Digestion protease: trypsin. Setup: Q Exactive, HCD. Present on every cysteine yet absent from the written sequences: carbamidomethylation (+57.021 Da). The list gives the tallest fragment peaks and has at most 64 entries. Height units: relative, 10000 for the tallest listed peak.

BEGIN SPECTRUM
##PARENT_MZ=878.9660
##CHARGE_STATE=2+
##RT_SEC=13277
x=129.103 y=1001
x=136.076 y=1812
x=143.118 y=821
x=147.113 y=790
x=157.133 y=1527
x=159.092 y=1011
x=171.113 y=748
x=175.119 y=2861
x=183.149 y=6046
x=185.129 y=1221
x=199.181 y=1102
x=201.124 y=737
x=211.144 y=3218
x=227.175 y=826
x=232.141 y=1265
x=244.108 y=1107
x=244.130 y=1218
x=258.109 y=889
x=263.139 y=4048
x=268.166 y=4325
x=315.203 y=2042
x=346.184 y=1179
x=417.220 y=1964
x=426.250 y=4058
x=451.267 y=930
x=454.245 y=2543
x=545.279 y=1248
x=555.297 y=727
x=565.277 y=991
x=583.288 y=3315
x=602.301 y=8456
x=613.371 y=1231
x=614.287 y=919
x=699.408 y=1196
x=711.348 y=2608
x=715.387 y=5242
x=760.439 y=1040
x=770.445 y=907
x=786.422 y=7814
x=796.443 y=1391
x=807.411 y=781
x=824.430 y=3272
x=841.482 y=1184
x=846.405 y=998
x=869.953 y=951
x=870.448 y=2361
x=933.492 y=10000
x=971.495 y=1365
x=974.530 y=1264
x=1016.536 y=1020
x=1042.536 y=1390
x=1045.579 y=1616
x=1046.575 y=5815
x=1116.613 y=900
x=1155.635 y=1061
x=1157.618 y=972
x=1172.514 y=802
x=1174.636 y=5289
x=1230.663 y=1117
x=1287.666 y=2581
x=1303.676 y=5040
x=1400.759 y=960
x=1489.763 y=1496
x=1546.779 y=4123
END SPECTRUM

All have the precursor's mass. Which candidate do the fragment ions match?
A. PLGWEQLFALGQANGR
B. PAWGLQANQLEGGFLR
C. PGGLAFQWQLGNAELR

A

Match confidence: 0.99
Labelled peaks: 143.118: internal LG-CO, 157.133: internal AL-CO, 159.092: immonium W, 171.113: internal LG, 175.119: y1, 183.149: a2, 185.129: internal AL, 211.144: b2, 232.141: y2, 244.108: internal GW, 258.109: internal EQ, 268.166: b3, 346.184: y3, 417.220: y4, 426.250: a4, 454.245: b4, 545.279: y5, 565.277: b5-H2O, 583.288: b5, 602.301: y6, 711.348: b6, 715.387: y7, 786.422: y8, 807.411: b7-NH3, 824.430: b7, 869.953: precursor-H2O^2, 870.448: precursor-NH3^2, 933.492: y9, 971.495: b8, 1042.536: b9, 1046.575: y10, 1174.636: y11, 1303.676: y12, 1489.763: y13, 1546.779: y14